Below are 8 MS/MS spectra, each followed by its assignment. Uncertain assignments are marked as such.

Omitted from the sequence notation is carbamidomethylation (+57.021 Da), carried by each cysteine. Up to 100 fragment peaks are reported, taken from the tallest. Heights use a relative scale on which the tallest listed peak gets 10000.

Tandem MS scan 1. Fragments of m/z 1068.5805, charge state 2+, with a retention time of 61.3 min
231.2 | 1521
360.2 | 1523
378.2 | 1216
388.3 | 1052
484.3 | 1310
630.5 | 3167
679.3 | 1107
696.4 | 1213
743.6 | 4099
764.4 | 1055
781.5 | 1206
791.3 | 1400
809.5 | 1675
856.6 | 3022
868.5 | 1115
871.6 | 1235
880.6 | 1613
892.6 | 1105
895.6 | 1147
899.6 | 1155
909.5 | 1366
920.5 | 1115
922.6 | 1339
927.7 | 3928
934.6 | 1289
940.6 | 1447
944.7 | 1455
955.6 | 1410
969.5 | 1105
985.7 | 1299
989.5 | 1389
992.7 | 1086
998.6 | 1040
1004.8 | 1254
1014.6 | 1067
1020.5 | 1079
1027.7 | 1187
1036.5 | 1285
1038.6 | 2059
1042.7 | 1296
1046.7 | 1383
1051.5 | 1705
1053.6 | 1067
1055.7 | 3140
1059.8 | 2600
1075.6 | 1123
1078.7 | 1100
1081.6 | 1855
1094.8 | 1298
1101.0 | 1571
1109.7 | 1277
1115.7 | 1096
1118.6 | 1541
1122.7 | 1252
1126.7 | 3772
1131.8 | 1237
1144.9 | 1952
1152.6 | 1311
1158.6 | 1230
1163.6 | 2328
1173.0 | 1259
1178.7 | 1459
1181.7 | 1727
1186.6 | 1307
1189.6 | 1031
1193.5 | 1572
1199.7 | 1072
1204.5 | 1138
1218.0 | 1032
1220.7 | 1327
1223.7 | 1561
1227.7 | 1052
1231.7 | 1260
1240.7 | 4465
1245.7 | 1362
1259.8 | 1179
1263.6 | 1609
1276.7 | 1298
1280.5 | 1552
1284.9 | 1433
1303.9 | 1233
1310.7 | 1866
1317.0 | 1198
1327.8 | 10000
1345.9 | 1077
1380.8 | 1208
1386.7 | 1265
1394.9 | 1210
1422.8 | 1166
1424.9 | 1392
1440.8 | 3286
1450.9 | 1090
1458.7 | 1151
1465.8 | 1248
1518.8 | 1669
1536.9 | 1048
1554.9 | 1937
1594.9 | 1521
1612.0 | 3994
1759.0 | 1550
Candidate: FTEFGNLSNAQAILGNAKIK
Probability correct: 0.99
Modifications: none | Precursor error: +4.2 ppm | Explained intensity: 45% | Protein: Hemoglobin subunit beta-1-like (LOC110078124, A0A6J0TGC1)
Peak assignments: b2-H2O (231.2), b3-H2O (360.2), b3 (378.2), y3 (388.3), y6 (630.5), b6-NH3 (679.3), b6 (696.4), y7 (743.6), a7 (781.5), b7-H2O (791.3), b7 (809.5), y8 (856.6), a8 (868.5), y9 (927.7), y18++ (944.7), y10-NH3 (1038.6), a10 (1053.6), y10 (1055.7), precursor-H2O++ (1059.8), b10 (1081.6), y11-NH3 (1109.7), y11 (1126.7), y12-NH3 (1223.7), y12 (1240.7), b12-NH3 (1263.6), y13 (1327.8), y14 (1440.8), y15-H2O (1536.9), y15 (1554.9), y16 (1612.0), y17 (1759.0)

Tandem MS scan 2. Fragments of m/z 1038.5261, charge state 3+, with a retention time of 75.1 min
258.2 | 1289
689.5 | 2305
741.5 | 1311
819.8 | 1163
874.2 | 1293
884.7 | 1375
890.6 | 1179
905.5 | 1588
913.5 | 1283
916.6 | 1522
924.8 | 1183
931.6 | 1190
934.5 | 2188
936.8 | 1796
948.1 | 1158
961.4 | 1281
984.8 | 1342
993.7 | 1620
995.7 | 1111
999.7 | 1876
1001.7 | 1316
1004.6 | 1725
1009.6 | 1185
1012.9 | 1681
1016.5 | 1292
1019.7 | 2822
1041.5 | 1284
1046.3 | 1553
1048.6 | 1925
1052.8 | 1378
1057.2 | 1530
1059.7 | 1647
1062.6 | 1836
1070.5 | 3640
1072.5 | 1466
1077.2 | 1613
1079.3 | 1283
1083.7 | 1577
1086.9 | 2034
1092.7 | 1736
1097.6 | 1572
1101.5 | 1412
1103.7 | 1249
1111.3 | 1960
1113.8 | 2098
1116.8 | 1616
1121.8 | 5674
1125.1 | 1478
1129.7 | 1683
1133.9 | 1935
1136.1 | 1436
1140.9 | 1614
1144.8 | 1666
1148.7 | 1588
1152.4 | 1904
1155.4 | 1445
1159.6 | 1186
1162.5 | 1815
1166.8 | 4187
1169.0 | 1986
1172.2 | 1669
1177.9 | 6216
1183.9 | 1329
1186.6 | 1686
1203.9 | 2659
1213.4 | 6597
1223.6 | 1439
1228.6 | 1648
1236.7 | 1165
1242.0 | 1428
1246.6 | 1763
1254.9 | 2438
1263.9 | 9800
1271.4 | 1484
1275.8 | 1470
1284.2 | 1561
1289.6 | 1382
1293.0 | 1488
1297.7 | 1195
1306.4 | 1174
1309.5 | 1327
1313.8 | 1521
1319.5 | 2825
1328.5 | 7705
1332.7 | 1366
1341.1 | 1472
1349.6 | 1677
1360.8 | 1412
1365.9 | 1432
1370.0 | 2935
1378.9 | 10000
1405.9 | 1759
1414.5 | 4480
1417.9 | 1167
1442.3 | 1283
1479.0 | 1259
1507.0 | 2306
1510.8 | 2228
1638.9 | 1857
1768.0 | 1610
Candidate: VGEATETALTCLVEKMNVFNTDVRSLSK via the M+1 peak
Probability correct: 0.99
Modifications: only the fixed ones | Explained intensity: 38% | Protein: Calcium-transporting ATPase (ATP2A1, A0ABM5GSL3)
Peak assignments: a3 (258.2), y6 (689.5), b8-H2O (741.5), y15++ (884.7), y8 (905.5), b17++ (924.8), y9 (1019.7), y18++ (1070.5), y10-H2O (1148.7), b21++ (1155.4), y10 (1166.8), y20++ (1177.9), b22-H2O++ (1203.9), y21++ (1213.4), y22++ (1263.9), y23++ (1328.5), y24++ (1378.9), y25++ (1414.5), y26++ (1479.0), y13 (1510.8), y14 (1638.9), y15 (1768.0)

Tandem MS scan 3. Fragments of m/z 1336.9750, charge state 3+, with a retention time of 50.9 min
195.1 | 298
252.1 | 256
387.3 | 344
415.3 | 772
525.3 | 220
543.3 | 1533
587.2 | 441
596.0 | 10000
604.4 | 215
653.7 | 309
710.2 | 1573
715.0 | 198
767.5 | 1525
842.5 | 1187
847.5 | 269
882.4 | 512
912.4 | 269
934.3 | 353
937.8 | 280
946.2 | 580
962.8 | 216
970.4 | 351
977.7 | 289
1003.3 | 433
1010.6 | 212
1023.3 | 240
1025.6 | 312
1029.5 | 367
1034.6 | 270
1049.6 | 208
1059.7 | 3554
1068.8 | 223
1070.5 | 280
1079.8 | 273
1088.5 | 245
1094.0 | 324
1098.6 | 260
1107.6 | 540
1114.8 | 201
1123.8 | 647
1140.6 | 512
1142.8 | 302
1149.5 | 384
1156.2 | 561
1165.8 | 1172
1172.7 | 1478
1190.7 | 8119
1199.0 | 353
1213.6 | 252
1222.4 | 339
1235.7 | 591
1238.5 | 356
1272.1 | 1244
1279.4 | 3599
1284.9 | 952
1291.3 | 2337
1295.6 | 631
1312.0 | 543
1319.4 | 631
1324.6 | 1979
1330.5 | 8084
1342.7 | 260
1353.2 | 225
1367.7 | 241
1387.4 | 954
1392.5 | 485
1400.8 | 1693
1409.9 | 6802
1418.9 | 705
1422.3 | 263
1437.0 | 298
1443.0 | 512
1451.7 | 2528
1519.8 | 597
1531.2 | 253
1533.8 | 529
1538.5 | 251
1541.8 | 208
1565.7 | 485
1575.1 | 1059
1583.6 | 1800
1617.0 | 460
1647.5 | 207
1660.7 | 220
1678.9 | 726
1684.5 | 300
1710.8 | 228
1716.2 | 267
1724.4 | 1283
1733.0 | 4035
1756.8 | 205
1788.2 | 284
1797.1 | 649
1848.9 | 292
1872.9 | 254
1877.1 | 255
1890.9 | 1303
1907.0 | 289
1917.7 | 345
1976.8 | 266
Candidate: HGGYKPSDQHKTDLNPDNLQGGDDLDPNYVLSSRVR via the M+1 peak
Probability correct: 0.85
Close rivals: HGGYKPSDQHKTDLNPDNLQ[Deamidated]GGDDLDPNYVLSSRVR [0.05]
A deamidated peptide is hard to tell from a heavier isotope of the unmodified one.
Modifications: none | Explained intensity: 77% | Protein: creatine kinase (CKB, A0A6J0V223)
Peak assignments, taking the likeliest candidate: b2 (195.1), b3 (252.1), b4 (415.3), b5-H2O (525.3), b5 (543.3), y10++ (596.0), y5 (604.4), y12++ or b7-NH3 (710.2), y13++ (767.5), b8 (842.5), b9 (970.4), y19++ or b19++ (1059.7), b10 (1107.6), y21++ (1165.8), y10-H2O (1172.7), y10 (1190.7), b11 (1235.7), y34+++ (1272.1), y23++ (1279.4), y35-H2O+++ (1284.9), y35+++ (1291.3), b24++ (1295.6), precursor-H2O+++ (1330.5), y25++ (1387.4), y12-H2O or b26-H2O++ (1400.8), b26++ (1409.9), y12 (1418.9), b13 (1451.7), y27++ (1519.8), y13 (1533.8), y28-H2O++ or y28-NH3++ (1575.1), y28++ (1583.6), b15-H2O (1660.7), b15 (1678.9), y31-H2O++ (1724.4), y31++ (1733.0), b17 or y17 (1890.9)

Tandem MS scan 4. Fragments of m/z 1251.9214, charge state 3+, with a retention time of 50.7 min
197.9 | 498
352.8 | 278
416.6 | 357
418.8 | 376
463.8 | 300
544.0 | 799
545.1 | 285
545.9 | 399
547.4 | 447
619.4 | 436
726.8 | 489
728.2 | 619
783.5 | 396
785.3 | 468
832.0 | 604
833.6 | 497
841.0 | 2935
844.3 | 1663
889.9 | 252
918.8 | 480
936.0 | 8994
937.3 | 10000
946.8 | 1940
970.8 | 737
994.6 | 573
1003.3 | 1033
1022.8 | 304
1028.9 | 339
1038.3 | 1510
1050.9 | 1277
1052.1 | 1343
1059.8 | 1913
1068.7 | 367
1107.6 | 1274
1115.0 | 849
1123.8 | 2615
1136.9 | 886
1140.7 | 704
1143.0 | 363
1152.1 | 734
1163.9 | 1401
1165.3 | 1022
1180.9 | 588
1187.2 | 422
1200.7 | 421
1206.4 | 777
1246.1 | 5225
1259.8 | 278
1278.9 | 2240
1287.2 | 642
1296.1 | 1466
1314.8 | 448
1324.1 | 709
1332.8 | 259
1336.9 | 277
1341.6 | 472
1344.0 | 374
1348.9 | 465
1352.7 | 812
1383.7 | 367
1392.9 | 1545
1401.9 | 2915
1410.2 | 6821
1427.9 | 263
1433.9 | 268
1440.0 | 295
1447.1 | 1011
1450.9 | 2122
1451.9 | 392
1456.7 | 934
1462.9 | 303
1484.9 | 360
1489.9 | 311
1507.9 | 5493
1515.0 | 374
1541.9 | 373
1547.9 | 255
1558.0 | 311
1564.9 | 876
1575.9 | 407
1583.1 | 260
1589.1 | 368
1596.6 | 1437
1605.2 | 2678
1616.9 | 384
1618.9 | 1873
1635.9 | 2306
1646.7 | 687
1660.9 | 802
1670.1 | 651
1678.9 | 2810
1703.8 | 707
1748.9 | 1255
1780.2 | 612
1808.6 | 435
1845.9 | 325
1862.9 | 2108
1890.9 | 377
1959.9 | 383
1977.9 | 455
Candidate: HGGYKPSDQHKTDLNPDN[Deamidated]LQGGDDLDPNYVLSSR
Probability correct: 0.60
Close rivals: HGGYKPSDQHKTDLN[Deamidated]PDNLQGGDDLDPNYVLSSR [0.15]
The doubt is over which residue is modified.
Peak assignments, taking the likeliest candidate: y8 (936.0), b17-H2O++ (937.3), b9 (970.8), y9 (1050.9), b10 (1107.6), y21++ (1152.1), y10 (1163.9), b32+++ (1165.3), precursor-H2O+++ (1246.1), y11 (1278.9), b24++ (1296.1), b12 (1336.9), b25++ (1352.7), y25++ (1392.9), b26++ (1410.2), y13 (1450.9), y26++ (1456.7), y14-H2O (1489.9), y14 (1507.9), b14-NH3 (1547.9), y28++ (1558.0), b14 (1564.9), y15-NH3 (1618.9), y15 (1635.9), b15-H2O (1660.9), b15 (1678.9), y16 (1748.9), b17 (1890.9)

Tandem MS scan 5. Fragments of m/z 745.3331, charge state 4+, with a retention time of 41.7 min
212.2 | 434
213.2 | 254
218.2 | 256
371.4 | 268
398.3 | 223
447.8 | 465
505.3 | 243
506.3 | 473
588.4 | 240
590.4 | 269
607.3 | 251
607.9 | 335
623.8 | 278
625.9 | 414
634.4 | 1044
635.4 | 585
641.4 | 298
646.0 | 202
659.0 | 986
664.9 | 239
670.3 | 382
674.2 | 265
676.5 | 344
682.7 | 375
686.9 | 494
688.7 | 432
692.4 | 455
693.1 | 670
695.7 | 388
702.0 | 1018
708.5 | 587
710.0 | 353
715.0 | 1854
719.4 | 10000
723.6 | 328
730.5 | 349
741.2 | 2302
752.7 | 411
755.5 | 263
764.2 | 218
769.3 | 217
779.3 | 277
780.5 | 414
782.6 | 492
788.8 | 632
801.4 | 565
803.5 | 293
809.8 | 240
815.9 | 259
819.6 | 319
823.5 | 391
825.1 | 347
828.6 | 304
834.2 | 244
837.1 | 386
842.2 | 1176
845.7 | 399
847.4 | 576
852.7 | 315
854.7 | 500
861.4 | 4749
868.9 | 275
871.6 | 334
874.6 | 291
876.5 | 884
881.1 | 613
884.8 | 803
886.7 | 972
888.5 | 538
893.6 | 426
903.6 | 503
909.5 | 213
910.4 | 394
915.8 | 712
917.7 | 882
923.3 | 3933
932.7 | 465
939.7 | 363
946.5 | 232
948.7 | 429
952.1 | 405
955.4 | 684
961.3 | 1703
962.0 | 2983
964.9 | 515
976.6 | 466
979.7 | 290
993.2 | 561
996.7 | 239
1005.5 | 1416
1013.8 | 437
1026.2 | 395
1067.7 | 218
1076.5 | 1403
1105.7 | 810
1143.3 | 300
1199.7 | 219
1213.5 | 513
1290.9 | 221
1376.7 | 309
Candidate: PN[Deamidated]WGGGAKCGACGKTVYHAEEIQCNGR
Probability correct: 0.65
Peak assignments: y4 (506.3), y5 (634.4), b7 (641.4), b19+++ (659.0), b14++ or b20+++ (702.0), precursor-H2O++++ (741.2), b8 (769.3), y7 (876.5), y26+++ or y16++ (961.3), y8 (1005.5), y9 (1076.5), y19++ (1105.7), y10 (1213.5), y11 (1376.7)

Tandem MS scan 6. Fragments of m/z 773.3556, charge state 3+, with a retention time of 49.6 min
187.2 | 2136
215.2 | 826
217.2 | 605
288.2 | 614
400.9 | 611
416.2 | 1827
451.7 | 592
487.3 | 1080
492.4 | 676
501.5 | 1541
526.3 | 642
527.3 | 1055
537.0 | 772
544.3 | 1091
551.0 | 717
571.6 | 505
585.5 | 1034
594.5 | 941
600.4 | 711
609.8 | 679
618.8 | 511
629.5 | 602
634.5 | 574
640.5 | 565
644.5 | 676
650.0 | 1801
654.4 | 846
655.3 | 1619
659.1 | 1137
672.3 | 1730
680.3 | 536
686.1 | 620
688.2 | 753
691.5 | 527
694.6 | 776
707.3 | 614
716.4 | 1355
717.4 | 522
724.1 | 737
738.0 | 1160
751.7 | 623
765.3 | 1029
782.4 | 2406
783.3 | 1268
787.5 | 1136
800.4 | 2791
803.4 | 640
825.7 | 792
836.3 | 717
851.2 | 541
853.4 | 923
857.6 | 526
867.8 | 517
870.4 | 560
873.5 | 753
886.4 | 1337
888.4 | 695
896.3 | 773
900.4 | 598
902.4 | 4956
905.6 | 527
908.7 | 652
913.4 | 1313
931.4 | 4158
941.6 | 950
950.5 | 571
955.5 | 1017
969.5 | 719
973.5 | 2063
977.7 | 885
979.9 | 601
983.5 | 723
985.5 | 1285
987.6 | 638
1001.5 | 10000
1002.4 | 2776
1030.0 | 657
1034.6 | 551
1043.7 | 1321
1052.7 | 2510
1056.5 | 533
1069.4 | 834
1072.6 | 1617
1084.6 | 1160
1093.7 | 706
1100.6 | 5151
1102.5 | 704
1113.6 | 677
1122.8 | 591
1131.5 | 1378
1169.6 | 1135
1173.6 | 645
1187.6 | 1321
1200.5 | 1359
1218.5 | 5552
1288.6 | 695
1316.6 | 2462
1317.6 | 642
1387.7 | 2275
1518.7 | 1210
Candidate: TIETRDGEVVSEAMQQQHEM
Probability correct: 0.90
Modifications: none | Precursor error: +5.8 ppm | Explained intensity: 64% | Protein: Desmin (DES, A0A6J0THG0)
Peak assignments: a2 (187.2), b2 (215.2), y3 (416.2), b8++ (451.7), b9++ (501.5), y4-H2O (526.3), y4-NH3 (527.3), y4 (544.3), b10++ (551.0), b11-H2O++ (585.5), b11++ (594.5), y10++ (609.8), b12-H2O++ (650.0), y5-H2O (654.4), y5-NH3 (655.3), y5 (672.3), b6 (716.4), b6 M+1 (717.4), y6-H2O (782.4), y6 (800.4), b8 (902.4), y7-H2O (913.4), y7 (931.4), a9 (973.5), b9-H2O (983.5), y8-NH3 (985.5), b9 (1001.5), y8 (1002.4), y18-H2O++ (1043.7), y18++ (1052.7), b10 (1100.6), y9-H2O (1113.6), y9 (1131.5), b11-H2O (1169.6), b11 (1187.6), y10-H2O (1200.5), y10 (1218.5), b12 (1316.6), b13 (1387.7), b14 (1518.7)

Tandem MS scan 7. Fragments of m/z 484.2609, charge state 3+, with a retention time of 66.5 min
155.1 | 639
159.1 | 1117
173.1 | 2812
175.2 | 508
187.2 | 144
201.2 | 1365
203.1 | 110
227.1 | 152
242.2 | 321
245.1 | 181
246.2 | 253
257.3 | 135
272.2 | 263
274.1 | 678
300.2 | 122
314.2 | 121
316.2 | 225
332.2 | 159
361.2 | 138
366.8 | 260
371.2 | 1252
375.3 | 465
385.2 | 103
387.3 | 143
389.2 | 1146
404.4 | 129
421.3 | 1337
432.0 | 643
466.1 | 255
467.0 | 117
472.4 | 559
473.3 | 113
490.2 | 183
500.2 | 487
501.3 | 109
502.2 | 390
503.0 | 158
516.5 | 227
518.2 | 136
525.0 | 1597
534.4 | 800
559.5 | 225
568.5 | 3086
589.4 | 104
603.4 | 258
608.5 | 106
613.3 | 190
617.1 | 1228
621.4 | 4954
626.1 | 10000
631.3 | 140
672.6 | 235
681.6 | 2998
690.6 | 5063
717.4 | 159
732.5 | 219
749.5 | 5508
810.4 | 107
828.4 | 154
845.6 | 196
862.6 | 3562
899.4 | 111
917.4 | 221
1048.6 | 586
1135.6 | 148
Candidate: AEDSWLKSLFVR
Probability correct: 0.99
Modifications: none | Precursor error: -0.5 ppm | Explained intensity: 83% | Protein: Protein NipSnap homolog 2 isoform X1 (NIPSNAP2, A0A6J0UN77)
Peak assignments: imm W (159.1), a2 (173.1), y1 (175.2), b2 (201.2), y2 (274.1), b3 (316.2), y6++ (375.3), y3 (421.3), y7++ (432.0), y8++ (525.0), y4 (534.4), y9-H2O++ (559.5), y9++ (568.5), y5-H2O (603.4), y10-H2O++ (617.1), y5 (621.4), y10++ (626.1), y11-H2O++ (681.6), y11++ (690.6), y6-NH3 (732.5), y6 (749.5), y7 (862.6), b8 (917.4), y8 (1048.6)

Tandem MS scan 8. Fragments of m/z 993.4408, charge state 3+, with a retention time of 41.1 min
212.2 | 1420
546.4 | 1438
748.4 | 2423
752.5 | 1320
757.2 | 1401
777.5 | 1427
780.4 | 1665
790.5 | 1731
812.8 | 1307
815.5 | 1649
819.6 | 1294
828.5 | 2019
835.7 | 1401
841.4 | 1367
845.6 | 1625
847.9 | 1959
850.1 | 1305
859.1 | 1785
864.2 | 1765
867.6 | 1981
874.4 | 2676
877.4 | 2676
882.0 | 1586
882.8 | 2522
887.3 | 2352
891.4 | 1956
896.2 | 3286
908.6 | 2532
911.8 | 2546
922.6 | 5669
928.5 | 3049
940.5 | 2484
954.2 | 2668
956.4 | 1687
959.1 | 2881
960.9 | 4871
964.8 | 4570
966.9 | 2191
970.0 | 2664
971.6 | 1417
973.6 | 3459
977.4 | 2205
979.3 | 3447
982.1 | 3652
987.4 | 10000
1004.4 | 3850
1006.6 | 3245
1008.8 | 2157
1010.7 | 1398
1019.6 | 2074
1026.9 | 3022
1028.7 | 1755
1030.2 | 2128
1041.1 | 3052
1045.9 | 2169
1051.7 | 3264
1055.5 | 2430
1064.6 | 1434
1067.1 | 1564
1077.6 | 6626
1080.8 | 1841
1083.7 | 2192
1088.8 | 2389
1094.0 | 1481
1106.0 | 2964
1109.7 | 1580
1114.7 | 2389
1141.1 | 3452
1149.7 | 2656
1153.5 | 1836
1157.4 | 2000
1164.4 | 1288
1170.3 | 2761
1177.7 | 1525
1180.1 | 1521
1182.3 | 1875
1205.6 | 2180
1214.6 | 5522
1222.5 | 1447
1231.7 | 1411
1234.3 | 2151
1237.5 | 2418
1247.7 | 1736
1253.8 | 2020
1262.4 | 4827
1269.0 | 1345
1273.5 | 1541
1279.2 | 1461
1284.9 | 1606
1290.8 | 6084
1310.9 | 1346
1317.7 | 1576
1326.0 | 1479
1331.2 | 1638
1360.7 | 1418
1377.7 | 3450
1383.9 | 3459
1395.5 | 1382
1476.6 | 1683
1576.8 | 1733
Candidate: PNWGGGAKCGACGKTVYHAEEIQCN[Deamidated]GR
Probability correct: 0.70
Close rivals: PNWGGGAKCGACGKTVYHAEEIQ[Deamidated]CNGR [0.25]
The doubt is over which residue is modified.
Protein: Cysteine and glycine-rich protein 3 (CSRP3, A0A6J0SQ70)
Peak assignments, taking the likeliest candidate: b2 (212.2), y6 (748.4), y13-H2O++ or y20+++ (780.4), y7 (877.4), y15++ (882.0), b9 (928.5), y8 (1006.6), b20++ (1051.7), y9 (1077.6), y19++ (1106.0), y20++ (1170.3), y21++ (1205.6), y10 (1214.6), y22++ (1234.3), y23++ (1262.4), b13 (1273.5), y11 (1377.7), y12 (1476.6)

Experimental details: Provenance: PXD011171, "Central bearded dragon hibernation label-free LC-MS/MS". The sample under study is from Pogona vitticeps. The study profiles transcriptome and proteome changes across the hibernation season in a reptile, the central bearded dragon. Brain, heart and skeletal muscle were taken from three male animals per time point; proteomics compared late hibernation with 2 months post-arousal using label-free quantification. Enzymatic digestion was performed using trypsin. Acquisition instrument: Orbitrap Fusion Lumos. The fragment scans are low resolution (about ±0.5 m/z).